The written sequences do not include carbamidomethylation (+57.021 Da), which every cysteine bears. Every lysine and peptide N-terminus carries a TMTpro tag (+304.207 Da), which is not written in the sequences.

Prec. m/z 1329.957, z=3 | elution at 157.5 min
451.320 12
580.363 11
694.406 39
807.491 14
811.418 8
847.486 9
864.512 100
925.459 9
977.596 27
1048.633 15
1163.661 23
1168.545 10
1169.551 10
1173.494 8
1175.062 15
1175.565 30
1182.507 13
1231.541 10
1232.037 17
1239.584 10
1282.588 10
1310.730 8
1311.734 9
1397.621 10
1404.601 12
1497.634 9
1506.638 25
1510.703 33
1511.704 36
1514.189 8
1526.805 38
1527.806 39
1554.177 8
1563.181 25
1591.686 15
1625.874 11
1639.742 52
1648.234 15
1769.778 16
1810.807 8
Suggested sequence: EETFNNENDIEGNT[+79.9663]EEIVDTFDALGLNEK - 99%
Elemental formula: C155[13C]14H262N37[15N]4O67P; Calculated monoisotopic mass: 3986.8443 Da; Intensity explained: 77%; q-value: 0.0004; Protein: RNA helicase (PF3D7_1468700, Q8IKF0); Location: 5-33; Observed mass: 3986.849 Da; Order not fixed by the main ion series: E1-F4, N6-E7, G12-N13, T14-I17, D19-T20
Annotated peaks:
- y1, 451.320
- y2, 580.363
- y3, 694.406
- y4, 807.491
- y5, 864.512
- y6, 977.596
- y7, 1048.633
- y8, 1163.661
- y9, 1310.730
- y11, 1526.805
- y12, 1625.874
- y18 2+, 1175.062
- y19 2+, 1239.584
- b4, 811.418
- b5, 925.459
- b7, 1168.545
- b8, 1282.588
- b9, 1397.621
- b10, 1510.703
- b11, 1639.742
- b13, 1810.807
- y5-NH3, 847.486
- b7 isotope, 1169.551
- y18 2+ isotope, 1175.565
- y9 isotope, 1311.734
- b10 isotope, 1511.704
- y11 isotope, 1527.806

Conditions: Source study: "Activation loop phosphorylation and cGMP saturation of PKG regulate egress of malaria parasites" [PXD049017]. Sample from Plasmodium falciparum 3D7. Conditions of this sample: strain: 3D7; material: schizonts; treatment: compound 2 for 2 h then washout for 15 min; extract: phosphopeptides (SMOAC TiO2 and Fe-NTA), high pH reversed-phase fraction; tmt mix: PKG-GFP control, pkg T695A and pkg T695E lines (rapamycin treated), 3 biological x 2 technical replicates; fraction: 4. Proteins were digested with trypsin. Fragmentation was carried out by CID, with Orbitrap Eclipse as the instrument.